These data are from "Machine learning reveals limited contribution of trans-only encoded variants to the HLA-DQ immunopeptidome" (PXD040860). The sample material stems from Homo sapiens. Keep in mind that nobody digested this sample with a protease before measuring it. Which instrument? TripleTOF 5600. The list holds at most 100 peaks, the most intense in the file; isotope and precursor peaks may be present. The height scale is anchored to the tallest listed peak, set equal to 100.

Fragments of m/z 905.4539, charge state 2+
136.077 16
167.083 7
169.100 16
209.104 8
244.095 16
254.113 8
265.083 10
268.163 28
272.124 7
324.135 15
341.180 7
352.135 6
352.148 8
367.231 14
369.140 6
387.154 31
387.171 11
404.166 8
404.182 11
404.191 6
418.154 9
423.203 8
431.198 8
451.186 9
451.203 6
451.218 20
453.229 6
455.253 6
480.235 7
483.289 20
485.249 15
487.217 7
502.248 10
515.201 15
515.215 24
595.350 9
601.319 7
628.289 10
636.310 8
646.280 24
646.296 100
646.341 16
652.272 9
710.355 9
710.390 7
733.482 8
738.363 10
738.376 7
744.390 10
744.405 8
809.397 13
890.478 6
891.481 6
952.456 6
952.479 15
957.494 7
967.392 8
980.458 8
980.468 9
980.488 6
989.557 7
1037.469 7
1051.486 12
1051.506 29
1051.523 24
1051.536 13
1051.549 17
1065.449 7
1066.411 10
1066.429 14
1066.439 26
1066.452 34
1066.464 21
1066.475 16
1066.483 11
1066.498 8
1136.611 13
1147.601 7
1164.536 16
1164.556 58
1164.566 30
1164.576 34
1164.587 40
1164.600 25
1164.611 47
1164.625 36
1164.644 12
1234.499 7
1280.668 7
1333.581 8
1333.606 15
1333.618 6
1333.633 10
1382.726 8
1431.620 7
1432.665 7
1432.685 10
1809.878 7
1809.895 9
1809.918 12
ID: VPFWAHAGNAIPSSDQI
Probability correct: 90%
Modifications: none
Backbone bonds with an ion: 6 of 16
Source protein: Protein ERGIC-53 (LMAN1, P49257)
Organism: Homo sapiens
Measured neutral mass: 1808.893 Da
Explained peaks:
b(5) 601.319
y(6)-H2O 628.289
y(6) 646.296
b(6) 738.376
b(7) 809.397
a(9) 952.479
b(9) 980.468
b(10) 1051.506
b(11) 1164.600
prec 1809.878